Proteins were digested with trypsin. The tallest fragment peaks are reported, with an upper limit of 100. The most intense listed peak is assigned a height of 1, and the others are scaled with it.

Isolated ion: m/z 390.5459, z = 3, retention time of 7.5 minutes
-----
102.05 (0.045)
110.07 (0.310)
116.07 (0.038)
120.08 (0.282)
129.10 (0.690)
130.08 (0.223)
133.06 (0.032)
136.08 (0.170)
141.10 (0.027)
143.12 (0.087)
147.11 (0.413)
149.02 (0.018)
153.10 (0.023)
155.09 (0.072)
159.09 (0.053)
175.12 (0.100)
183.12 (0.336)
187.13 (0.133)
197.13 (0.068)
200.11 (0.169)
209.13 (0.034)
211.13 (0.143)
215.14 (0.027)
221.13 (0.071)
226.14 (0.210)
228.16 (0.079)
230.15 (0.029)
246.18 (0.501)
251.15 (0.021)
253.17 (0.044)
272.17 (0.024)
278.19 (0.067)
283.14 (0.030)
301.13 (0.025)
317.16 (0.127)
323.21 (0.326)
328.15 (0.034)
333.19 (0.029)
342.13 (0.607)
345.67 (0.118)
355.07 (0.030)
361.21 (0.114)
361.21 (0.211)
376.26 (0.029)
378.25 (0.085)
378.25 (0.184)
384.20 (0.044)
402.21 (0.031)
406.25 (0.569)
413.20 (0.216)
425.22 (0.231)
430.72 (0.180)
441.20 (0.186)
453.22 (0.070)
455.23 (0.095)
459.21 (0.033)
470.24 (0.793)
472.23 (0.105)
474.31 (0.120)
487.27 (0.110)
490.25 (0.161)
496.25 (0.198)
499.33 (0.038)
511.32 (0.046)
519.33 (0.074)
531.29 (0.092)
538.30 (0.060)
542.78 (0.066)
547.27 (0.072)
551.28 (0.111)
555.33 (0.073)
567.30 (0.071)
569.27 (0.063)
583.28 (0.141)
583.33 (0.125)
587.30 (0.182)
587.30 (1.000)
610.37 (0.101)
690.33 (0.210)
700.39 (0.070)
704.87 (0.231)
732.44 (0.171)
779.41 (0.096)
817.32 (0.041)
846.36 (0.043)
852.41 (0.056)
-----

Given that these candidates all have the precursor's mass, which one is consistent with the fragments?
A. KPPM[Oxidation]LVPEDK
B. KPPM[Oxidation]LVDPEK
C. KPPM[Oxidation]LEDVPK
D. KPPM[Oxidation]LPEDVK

KPPM[Oxidation]LPEDVK (D).

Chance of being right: 0.99
Interpreted peaks: 147.11 y1; 246.18 y2; 361.21 y3; 490.25 y4; 587.30 y5; 700.39 y6; 323.21 b3; 470.24 b4; 583.33 b5; 209.13 b2-NH3; 153.10 b3-H2O++; 406.25 b4-CH4SO; 453.22 b4-NH3; 519.33 b5-CH4SO; 555.33 a5; 342.13 int. PED; 441.20 int. PEDV; 455.23 int. PPM[Oxidation]L